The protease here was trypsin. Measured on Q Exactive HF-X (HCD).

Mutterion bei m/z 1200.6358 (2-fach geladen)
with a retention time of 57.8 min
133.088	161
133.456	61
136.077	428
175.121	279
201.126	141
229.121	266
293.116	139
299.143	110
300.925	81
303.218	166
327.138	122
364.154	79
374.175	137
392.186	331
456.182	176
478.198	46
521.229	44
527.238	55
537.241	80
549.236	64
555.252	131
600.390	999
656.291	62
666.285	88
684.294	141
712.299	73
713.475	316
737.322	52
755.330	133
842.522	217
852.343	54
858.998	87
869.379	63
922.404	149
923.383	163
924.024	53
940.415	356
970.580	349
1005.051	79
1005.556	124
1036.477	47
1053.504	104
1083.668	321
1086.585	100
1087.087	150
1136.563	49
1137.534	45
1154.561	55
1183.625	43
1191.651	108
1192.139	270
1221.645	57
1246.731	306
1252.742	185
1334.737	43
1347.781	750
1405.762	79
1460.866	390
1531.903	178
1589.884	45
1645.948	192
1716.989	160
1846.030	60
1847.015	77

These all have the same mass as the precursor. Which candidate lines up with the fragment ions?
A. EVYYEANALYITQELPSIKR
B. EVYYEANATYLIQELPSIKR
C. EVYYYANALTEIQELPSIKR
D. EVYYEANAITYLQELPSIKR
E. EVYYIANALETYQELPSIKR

Candidate D: EVYYEANAITYLQELPSIKR. b and y ions matched in the spectrum: 23 for A, 22 for B, 13 for C, 25 for D and 12 for E.

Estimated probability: 0.90
Explained peaks:
y1+ 175.121
y2+ 303.218
y5+ 600.390
y6+ 713.475
y7+ 842.522
y8+ 970.580
y9+ 1083.668
y10+ 1246.731
y11+ 1347.781
y12+ 1460.866
y13+ 1531.903
y14+ 1645.948
y15+ 1716.989
y15++ 858.998
y16+ 1846.030
y17++ 1005.051
y18++ 1086.585
b2+ 229.121
b3+ 392.186
b4+ 555.252
b5+ 684.294
b6+ 755.330
b7+ 869.379
b8+ 940.415
b9+ 1053.504
b10+ 1154.561
b3-H2O+ 374.175
b4-H2O+ 537.241
b5-H2O+ 666.285
b6-H2O+ 737.322
b8-H2O+ 922.404
b8-NH3+ 923.383
b9-NH3+ 1036.477
b10-NH3+ 1137.534
a2+ 201.126
internal-YE 293.116
internal-YY-CO 299.143
internal-YY 327.138
internal-YEA 364.154
internal-YYE 456.182
internal-YEAN 478.198
immonium Y 136.077
y17++ isotope 1005.556
y18++ isotope 1087.087